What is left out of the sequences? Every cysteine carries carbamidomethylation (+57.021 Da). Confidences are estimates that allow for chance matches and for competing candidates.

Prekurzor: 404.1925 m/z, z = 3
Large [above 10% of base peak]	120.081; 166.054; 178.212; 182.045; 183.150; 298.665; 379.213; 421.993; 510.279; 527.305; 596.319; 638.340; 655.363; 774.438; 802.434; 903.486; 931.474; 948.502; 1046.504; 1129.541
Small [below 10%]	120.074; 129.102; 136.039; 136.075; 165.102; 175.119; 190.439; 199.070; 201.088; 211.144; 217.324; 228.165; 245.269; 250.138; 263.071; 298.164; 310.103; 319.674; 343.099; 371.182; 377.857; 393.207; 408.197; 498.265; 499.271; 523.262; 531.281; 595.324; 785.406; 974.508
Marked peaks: 166.054: y1 +M[Oxidation], 527.305: b4, 655.363: b5 +Q, 802.434: b6 +F, 931.474: b7 +E, 523.262: b8^2 +N, 263.071: y2-NH3, 510.279: b4-NH3, 638.340: b5-NH3, 319.674: b5-NH3^2, 785.406: b6-NH3, 393.207: b6-NH3^2, 774.438: a6, 120.081: immonium F
Proposed sequence: RRVDQFENM[Oxidation], near certain, 99%
Mods: oxidation on M9
Calculated mass: 1209.5561 Da
Mass error: -0.3 ppm
Observed mass: 1209.556 Da

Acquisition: Species listed for the study: Spodoptera frugiperda and Trichoplusia ni. Experimental condition: strain: High Five; material: cells; extract: tryptic peptides, high pH reversed-phase prefractionated; method: MaxQuant Andromeda peak list, HCD FTMS. The peptides result from digestion with trypsin. Fragment peaks have been charge-reduced to 1+ wherever their charge could be determined.